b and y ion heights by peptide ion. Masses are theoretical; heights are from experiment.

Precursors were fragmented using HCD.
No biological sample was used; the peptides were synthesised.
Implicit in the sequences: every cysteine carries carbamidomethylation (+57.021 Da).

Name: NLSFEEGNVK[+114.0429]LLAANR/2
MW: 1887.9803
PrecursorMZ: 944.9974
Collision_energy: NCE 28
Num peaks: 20
175.119 31 y1+
228.134 83 b2+
289.162 30 y2+
315.166 37 b3+
360.199 74 y3+
431.236 84 y4+
544.320 77 y5+
657.404 81 y6+
787.918 40 y13++
831.434 100 y14++
887.976 49 y15++
891.384 29 b8+
899.542 83 y7+
990.453 25 b9+
998.611 30 y8+
1112.653 34 y9+
1169.675 86 y10+
1298.718 75 y11+
1427.760 39 y12+
1574.828 35 y13+

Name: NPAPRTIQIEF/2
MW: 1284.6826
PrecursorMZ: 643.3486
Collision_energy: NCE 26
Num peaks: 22
166.086 29 y1+
212.103 71 b2+
283.140 43 b3+
295.129 24 y2+
375.716 1 b7++
408.213 13 y3+
439.746 75 b8++
496.288 48 b9++
502.282 2 y8++
536.271 7 y4+
537.801 5 y9++
560.809 98 b10++
586.327 23 y10++
637.342 3 b6+
750.426 19 b7+
878.484 78 b8+
906.504 2 y7+
991.568 78 b9+
1003.557 100 y8+
1074.594 16 y9+
1120.611 24 b10+
1171.647 1 y10+

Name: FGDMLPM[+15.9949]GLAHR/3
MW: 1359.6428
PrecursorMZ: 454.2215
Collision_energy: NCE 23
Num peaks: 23
175.119 8 y1+
192.111 3 y3++
205.097 26 b2+
248.653 4 y4++
277.164 8 y5++
312.178 9 y2+
320.124 18 b3+
350.682 2 y6++
383.215 29 y3+
399.208 100 y7++
451.165 5 b4+
455.750 26 y8++
496.299 8 y4+
521.270 13 y9++
553.320 46 y5+
564.249 11 b5+
578.784 42 y10++
607.294 82 y11++
661.301 3 b6+
700.356 5 y6+
797.409 36 y7+
808.337 1 b7+
865.358 8 b8+

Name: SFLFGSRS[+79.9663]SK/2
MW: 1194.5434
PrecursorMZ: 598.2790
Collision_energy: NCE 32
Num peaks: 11
147.113 18 y1+
234.145 9 y2+
235.108 100 b2+
348.192 41 b3+
424.687 7 y7++
481.229 12 y8++
552.282 3 b5+
644.276 6 y5+
701.298 28 y6+
848.366 35 y7+
961.450 18 y8+

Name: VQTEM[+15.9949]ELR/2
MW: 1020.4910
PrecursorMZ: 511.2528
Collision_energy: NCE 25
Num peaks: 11
175.119 4 y1+
228.134 47 b2+
288.203 5 y2+
329.182 4 b3+
397.689 3 y6++
417.246 3 y3+
461.719 12 y7++
564.281 6 y4+
693.324 11 y5+
794.371 100 y6+
922.430 4 y7+

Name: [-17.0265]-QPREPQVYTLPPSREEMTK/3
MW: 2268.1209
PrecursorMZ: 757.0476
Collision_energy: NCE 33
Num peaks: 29
147.113 16 y1+
248.160 8 y2+
296.148 2 b5++
360.177 16 b6++
365.193 4 b3+
379.201 3 y3+
409.711 16 b7++
489.240 7 y8++
491.243 2 b8++
494.236 15 b4+
537.766 41 y9++
541.767 12 b9++
591.289 5 b5+
719.347 64 b6+
726.364 2 y12++
818.416 57 b7+
880.419 3 y7+
881.450 4 b15++
945.971 8 b16++
977.472 28 y8+
981.479 13 b8+
1011.491 5 b17++
1062.015 2 b18++
1074.525 100 y9+
1082.526 21 b9+
1187.609 9 y10+
1195.611 12 b10+
1288.657 9 y11+
1451.720 4 y12+

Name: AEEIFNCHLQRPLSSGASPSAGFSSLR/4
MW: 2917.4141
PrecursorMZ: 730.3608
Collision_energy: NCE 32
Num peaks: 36
175.119 20 y1+
201.087 45 b2+
288.203 5 y2+
305.171 5 y5++
330.130 36 b3+
375.235 12 y3+
443.214 10 b4+
461.243 47 y9++
462.267 44 y4+
590.282 5 b5+
609.336 26 y5+
666.357 100 y6+
699.833 8 b11++
737.394 53 y7+
748.359 3 b12++
804.901 8 b13++
824.426 65 y8+
826.077 4 y23+++
838.939 4 y17++
863.771 4 y24+++
891.933 6 b15++
902.969 6 y18++
906.785 8 y25+++
920.444 18 b16++
921.479 49 y9+
955.963 50 b17++
959.511 5 y19++
999.479 45 b18++
1001.415 4 b8+
1028.040 5 y20++
1091.521 4 b20++
1114.499 5 b9+
1155.550 7 b22++
1238.611 3 y23++
1242.557 4 b10+
1398.658 7 b11+

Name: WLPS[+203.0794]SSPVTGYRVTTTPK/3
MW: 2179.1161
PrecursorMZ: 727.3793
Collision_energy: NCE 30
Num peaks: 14
147.113 3 y1+
244.166 100 y2+
300.171 40 b2+
345.213 3 y3+
446.261 2 y4+
547.309 2 y5+
660.370 21 y12++
703.886 11 y13++
747.402 29 y14++
940.984 32 y16++
1022.563 4 y9+
1123.611 5 y10+
1319.732 28 y12+
1406.764 3 y13+

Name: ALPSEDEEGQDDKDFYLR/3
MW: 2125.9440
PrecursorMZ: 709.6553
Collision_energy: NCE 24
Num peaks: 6
185.128 19 b2+
478.745 4 y7++
815.355 8 y13++
879.876 12 y14++
923.392 23 y15++
971.919 100 y16++

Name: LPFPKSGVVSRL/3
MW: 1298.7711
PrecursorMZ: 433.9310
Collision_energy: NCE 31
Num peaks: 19
132.102 3 y1+
211.144 6 b2+
237.655 2 y4++
358.213 3 b3+
359.216 1 y7++
375.235 18 y3+
423.264 23 y8++
463.279 8 b9++
471.790 100 y9++
474.303 36 y4+
545.324 37 y10++
573.372 6 y5+
593.851 11 y11++
630.393 23 y6+
717.425 75 y7+
826.482 2 b8+
845.520 17 y8+
925.551 2 b9+
942.573 31 y9+

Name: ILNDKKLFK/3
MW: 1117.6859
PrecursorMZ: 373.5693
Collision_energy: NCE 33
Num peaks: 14
147.113 100 y1+
227.175 14 b2+
294.181 83 y2+
332.231 15 y5++
341.218 4 b3+
389.745 23 y6++
407.265 58 y3+
446.766 71 y7++
503.308 58 y8++
535.360 68 y4+
663.455 52 y5+
712.435 20 b6+
778.482 68 y6+
892.525 54 y7+